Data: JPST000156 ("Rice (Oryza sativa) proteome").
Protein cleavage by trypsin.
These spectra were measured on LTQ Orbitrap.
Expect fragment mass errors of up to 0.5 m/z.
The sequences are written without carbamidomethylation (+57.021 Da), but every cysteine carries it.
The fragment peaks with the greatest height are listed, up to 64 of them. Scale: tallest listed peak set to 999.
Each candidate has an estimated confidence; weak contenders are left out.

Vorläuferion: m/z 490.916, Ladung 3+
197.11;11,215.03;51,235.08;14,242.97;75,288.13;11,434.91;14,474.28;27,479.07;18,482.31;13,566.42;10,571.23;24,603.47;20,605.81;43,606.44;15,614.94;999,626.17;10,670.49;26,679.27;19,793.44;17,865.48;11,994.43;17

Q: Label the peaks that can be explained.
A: y3 +WIR at 474.28, y4 +E at 603.47, y6 +FD at 865.48, y7 +E at 994.43, y9++ +PH at 614.94, b2 +LE at 242.97, y9-H2O++ at 605.81, y10-H2O++ at 670.49, a2 at 215.03

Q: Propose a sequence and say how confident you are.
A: LEPHEFDEWIR (secure)

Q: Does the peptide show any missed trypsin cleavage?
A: No.